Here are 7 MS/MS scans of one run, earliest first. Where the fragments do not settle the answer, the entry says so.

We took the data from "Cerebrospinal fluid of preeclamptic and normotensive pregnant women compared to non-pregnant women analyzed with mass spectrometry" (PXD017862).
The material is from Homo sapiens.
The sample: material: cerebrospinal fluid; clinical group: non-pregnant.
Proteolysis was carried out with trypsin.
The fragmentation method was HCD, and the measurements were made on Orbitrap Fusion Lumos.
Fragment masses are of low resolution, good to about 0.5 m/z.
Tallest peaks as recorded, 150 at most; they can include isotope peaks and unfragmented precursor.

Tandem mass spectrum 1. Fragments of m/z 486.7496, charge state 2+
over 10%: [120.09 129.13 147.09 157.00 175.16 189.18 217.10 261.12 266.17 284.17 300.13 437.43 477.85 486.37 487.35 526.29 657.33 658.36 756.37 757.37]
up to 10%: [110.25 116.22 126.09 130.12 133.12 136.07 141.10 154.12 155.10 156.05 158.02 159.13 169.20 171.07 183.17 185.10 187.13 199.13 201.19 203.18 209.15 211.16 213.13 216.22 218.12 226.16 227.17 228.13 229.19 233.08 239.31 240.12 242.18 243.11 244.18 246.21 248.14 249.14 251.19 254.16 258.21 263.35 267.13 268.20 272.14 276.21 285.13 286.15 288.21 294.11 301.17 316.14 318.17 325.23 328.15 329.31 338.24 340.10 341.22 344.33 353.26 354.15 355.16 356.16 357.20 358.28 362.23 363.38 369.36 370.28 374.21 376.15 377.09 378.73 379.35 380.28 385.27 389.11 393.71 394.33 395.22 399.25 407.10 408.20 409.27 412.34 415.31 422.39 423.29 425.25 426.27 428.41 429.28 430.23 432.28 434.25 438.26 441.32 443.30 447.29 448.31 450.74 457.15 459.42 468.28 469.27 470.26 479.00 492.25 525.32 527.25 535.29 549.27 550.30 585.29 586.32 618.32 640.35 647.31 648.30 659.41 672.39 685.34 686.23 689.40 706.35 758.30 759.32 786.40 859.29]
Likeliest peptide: SQ[Deamidated]VMTHLR
Est. probability: 99%
Not ruled out: none found
Modifications: deamidation on Q2
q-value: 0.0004
Protein's organism: Homo sapiens
Neutral mass: 971.485 Da
Stretches of unproven order: S1-Q2
Identified fragments:
175.16,y1 +R
288.21,y2 +L
425.25,y3 +H
526.29,y4 +T
657.33,y5 +M
756.37,y6 +V
217.10,b2 +SQ[Deamidated]
316.14,b3 +V
685.34,b6 +MTH
408.20,y3-NH3
189.18,a2
477.85,p-H2O(2+)
527.25,y4 M+1
658.36,y5 M+1
757.37,y6 M+1

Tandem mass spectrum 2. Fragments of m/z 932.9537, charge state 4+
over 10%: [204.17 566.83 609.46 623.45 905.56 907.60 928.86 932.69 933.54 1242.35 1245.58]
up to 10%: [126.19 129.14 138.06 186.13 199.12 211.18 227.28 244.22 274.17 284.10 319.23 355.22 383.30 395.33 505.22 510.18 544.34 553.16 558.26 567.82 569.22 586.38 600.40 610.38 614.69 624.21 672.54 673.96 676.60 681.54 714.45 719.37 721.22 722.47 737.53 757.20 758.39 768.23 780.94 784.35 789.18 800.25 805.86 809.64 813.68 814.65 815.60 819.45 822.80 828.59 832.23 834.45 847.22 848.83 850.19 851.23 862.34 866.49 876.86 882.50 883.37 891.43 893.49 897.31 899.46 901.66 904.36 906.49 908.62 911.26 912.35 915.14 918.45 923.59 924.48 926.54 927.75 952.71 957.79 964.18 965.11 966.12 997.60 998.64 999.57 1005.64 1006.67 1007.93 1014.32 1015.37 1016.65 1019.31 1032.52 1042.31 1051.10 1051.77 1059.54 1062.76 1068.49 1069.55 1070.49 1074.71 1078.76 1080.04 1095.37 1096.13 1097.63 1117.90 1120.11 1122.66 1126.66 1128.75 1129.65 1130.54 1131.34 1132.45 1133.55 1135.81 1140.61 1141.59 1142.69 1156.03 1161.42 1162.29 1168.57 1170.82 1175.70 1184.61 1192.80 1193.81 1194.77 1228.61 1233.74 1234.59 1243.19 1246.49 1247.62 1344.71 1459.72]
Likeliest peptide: ILKDHNC[Carbamidomethyl]HNLPEGVADLTQIDVNVQDHFWDGK isolated at M+1
Est. probability: 70%
Not ruled out: ILKDHN[Deamidated]C[Carbamidomethyl]HNLPEGVADLTQIDVNVQDHFWDGK (prob. 15%)
A deamidated peptide is hard to tell from a heavier isotope of the unmodified one.
Protein's organism: Homo sapiens
Neutral mass: 3727.786 Da (M+1 peak)
Identified fragments, assuming the first:
204.17,y2 +GK
319.23,y3 +D
505.22,y4 +W
789.18,y6 +HF
904.36,y7 +D
1032.52,y8 +Q
1344.71,y11 +VNV
1459.72,y12 +D
1015.37,y17(2+)
1051.10,y18(2+) +A
227.28,b2 +IL
355.22,b3 +K
1132.45,b9
566.83,b9(2+)
814.65,b14(2+)
850.19,b15(2+) +A
907.60,b16(2+) +D
964.18,b17(2+) +L
1078.76,b19(2+) +TQ
1192.80,b21(2+) +ID
129.14,y1-H2O
199.12,a2
623.45,b10(2+) or y10(2+)
1242.35,y22(2+) or b22(2+)
1245.58,y10 or b10
1133.55,b9 M+1

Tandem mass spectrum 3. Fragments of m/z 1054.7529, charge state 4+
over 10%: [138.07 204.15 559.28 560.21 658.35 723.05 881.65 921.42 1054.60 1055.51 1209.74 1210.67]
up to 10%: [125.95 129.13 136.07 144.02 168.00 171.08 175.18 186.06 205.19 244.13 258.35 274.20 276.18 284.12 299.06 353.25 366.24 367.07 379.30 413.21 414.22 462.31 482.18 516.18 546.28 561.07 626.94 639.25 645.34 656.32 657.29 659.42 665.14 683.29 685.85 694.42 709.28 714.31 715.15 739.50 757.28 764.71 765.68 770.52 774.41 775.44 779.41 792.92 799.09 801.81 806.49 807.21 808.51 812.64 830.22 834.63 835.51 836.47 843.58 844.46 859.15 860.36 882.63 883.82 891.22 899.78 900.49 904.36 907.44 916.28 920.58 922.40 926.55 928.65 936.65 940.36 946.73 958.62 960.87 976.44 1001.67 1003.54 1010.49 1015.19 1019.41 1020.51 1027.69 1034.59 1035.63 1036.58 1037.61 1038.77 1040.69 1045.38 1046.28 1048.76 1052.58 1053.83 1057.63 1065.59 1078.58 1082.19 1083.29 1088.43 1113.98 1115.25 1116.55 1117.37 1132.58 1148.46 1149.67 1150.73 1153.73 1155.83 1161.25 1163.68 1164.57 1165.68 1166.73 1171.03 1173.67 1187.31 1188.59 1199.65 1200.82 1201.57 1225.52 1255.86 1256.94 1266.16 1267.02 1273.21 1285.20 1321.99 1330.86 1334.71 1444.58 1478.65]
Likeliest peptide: TPFVTHPGYDTGNGIQLPGTSGQQ[Deamidated]PSVGQQMIFEEHGFR
Est. probability: 45%
Not ruled out: TPFVTHPGYDTGNGIQLPGTSGQ[Deamidated]QPSVGQQMIFEEHGFR (prob. 35%); TPFVTHPGYDTGNGIQLPGTSGQQPSVGQQ[Deamidated]MIFEEHGFR (prob. 5%); TPFVTHPGYDTGNGIQLPGTSGQQPSVGQ[Deamidated]QMIFEEHGFR (prob. 5%)
Localization is not certain.
Protein's organism: Homo sapiens
Neutral mass: 4214.982 Da
Identified fragments, assuming the first:
175.18,y1 +R
379.30,y3 +GF
516.18,y4 +H
645.34,y5 +E
774.41,y6 +E
921.42,y7 +F
1165.68,y9 +MI
1478.65,y12 +GQQ
1038.77,y18(2+)
1082.19,y19(2+) +S
1132.58,y20(2+) +T
1161.25,y21(2+) +G
1209.74,y22(2+) +P
1266.16,y23(2+) +L
546.28,b5
683.29,b6 +H
1444.58,b14
723.05,b14(2+)
779.41,b15(2+) +I
843.58,b16(2+) +Q
757.28,y6-NH3
171.08,a2
1188.59,a11
136.07,Imm-Y
922.40,y7 M+1

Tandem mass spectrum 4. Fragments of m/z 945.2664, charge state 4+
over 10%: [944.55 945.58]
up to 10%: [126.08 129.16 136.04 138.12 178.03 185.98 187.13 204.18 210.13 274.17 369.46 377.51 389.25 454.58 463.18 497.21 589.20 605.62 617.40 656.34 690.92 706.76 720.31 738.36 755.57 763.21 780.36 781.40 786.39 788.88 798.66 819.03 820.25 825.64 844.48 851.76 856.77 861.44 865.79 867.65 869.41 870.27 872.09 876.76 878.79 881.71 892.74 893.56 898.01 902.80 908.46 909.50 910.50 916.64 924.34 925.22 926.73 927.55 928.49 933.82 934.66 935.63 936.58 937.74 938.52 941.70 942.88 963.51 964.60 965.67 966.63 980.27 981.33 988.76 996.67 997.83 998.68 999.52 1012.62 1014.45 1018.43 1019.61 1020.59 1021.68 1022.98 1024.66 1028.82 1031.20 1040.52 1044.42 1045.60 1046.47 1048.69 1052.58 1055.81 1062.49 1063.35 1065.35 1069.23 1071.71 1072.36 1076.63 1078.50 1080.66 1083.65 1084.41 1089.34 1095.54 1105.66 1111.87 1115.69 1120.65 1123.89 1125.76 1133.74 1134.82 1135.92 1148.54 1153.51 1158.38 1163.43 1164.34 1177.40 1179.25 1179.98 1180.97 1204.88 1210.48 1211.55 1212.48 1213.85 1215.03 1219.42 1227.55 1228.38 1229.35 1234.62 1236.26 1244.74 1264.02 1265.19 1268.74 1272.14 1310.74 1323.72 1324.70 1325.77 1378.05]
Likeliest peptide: SRLFEFSLDDLPSEFQQVNITPSKFILKPRPK isolated at M+1
Est. probability: 95%
Not ruled out: none found
Modifications: none
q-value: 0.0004
Protein's organism: Homo sapiens
Neutral mass: 3777.036 Da (M+1 peak)
Stretches of unproven order: S1-F6, S7-D9, E14-F15, Q17-T21, S23-F25, L27-K28, P29-K32
Identified fragments:
497.21,y4
738.36,y6 +LK
851.76,y7 +I
1213.85,y10 +SKF
1310.74,y11 +P
933.82,y16(2+)
997.83,y17(2+) +Q
1135.92,y19(2+) +EF
1179.25,y20(2+) +S
1227.55,y21(2+) +P
780.36,b6
1095.54,b9 +SLD
1210.48,b10 +D
1323.72,b11 +L
1211.55,b10 M+1
1324.70,b11 M+1

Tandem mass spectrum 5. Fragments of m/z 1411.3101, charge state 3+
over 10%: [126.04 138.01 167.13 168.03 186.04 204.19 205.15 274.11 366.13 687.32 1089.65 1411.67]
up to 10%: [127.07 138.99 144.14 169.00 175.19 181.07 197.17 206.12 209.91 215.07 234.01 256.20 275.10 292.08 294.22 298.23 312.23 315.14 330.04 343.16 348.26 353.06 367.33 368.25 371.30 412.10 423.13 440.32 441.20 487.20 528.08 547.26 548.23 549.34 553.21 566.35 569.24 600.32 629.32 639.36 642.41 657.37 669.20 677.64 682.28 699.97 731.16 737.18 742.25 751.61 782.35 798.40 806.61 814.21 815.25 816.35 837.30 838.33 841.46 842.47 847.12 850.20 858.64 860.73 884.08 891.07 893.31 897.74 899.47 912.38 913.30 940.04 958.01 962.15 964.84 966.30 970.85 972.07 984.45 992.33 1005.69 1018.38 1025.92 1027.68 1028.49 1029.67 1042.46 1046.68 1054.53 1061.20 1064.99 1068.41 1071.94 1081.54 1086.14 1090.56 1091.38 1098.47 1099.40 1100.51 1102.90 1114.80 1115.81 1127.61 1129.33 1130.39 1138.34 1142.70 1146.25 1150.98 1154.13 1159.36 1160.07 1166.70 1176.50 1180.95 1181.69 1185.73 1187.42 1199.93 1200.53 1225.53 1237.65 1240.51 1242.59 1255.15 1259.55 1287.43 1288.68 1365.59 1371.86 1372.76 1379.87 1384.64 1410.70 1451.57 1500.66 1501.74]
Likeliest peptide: KVDGSLSPQ[Deamidated]WTTAEPTLQIPSVSFEDEGTYEC[Carbamidomethyl]EAENSK isolated at M+1
Est. probability: 85%
Not ruled out: none found
Modifications: deamidation on Q9 and carbamidomethylation on C32
Protein's organism: Homo sapiens
Neutral mass: 4230.908 Da (M+1 peak)
Stretches of unproven order: K1-D3, G4-S5, P8-W10, T12-A13, P15-I19, P20-E27, G28-T29, C32-E33, A34-E35, S37-K38
Identified fragments:
234.01,y2 +SK
348.26,y3 +N
548.23,y5 +AE
837.30,y7 +C[Carbamidomethyl]E
966.30,y8 +E
1129.33,y9 +Y
1287.43,y11 +GT
1089.65,y19(2+)
343.16,b3 +KVD
487.20,b5 +GS
600.32,b6 +L
687.32,b7 +S
1099.40,b10 +PQ[Deamidated]W
1200.53,b11 +T
1372.76,b13 +TA
1501.74,b14 +E
549.34,y5 M+1
1100.51,b10 M+1

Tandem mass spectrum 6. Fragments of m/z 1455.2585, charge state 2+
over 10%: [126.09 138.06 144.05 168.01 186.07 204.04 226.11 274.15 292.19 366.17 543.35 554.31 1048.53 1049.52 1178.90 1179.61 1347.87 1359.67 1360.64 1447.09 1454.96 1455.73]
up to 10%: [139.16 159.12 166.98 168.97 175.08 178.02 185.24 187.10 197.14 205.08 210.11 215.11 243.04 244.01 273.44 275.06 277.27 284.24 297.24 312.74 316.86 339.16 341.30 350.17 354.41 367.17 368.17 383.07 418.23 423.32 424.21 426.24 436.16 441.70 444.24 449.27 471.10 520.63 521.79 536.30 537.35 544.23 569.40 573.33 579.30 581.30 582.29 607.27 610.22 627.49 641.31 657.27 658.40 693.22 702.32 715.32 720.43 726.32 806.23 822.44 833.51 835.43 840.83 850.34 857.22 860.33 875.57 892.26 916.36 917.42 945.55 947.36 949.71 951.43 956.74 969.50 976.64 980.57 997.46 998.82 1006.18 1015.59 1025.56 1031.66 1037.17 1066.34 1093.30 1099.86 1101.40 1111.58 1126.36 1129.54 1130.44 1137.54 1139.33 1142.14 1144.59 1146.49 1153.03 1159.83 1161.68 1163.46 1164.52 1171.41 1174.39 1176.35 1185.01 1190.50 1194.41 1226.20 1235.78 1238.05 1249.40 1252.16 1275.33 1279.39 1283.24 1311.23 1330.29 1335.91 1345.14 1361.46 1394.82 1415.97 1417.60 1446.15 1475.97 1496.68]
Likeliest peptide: QSPQLPQAFYPVGHPVDVSFGDLLAAR
Est. probability: 90%
Not ruled out: none found
Modifications: none
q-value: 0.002
Protein's organism: Homo sapiens
Neutral mass: 2908.502 Da
Stretches of unproven order: Q1-S2, P3-L5, P6-A8, Y10-G13, P15-V16, V18-F20, L23-A26
Identified fragments:
175.08,y1 +R
543.35,y5
658.40,y6 +D
715.32,y7 +G
1048.53,y10 +VSF
1163.46,y11 +D
1359.67,y13 +PV
1496.68,y14 +H
1178.90,y22(2+)
1347.87,y25(2+) +PQL
554.31,b5
850.34,b8 +PQA
997.46,b9 +F
536.30,b5-H2O
537.35,b5-NH3
833.51,b8-NH3
980.57,b9-NH3
822.44,a8
969.50,a9
1447.09,p-NH3(2+)
544.23,y5 M+1
1164.52,y11 M+1
1360.64,y13 M+1

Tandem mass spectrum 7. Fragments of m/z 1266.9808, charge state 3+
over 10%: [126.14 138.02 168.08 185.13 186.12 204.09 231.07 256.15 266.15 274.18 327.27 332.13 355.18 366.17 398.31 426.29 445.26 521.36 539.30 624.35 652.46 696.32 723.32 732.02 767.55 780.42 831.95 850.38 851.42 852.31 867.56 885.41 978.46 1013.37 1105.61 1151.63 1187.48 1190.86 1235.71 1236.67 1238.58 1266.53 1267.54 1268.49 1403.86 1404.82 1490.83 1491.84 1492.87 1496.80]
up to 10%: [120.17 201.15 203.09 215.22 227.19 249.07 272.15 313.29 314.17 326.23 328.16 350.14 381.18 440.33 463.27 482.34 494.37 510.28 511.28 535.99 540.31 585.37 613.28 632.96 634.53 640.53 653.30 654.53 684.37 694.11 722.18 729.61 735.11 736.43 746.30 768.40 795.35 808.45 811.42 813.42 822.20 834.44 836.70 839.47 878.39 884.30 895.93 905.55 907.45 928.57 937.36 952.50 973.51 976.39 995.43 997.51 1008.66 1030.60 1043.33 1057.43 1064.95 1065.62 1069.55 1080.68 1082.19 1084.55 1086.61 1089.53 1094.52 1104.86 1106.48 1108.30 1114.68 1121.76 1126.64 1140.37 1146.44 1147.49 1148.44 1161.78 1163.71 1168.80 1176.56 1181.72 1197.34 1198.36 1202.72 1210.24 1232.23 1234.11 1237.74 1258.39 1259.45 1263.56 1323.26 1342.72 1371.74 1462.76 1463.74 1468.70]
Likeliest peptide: ALAAVLLQALDRPASPPAPSGSQQGPEEEAAEALLTET
Est. probability: 90%
Not ruled out: none found
Modifications: none
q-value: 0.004
Protein's organism: Homo sapiens
Neutral mass: 3797.921 Da
Stretches of unproven order: A1-L2, A4-V5, A9-R12, P13-A14, P16-E27, E28-L34, E37-T38
Identified fragments:
249.07,y2 +ET
350.14,y3 +T
463.27,y4 +L
1176.56,y11
185.13,b2 +AL
256.15,b3 +A
426.29,b5 +AV
539.30,b6 +L
652.46,b7 +L
780.42,b8 +Q
1235.71,b12
1403.86,b14 +PA
1490.83,b15 +S
231.07,y2-H2O
332.13,y3-H2O
521.36,b6-H2O
540.31,b6 M+1
1236.67,b12 M+1
1404.82,b14 M+1
1491.84,b15 M+1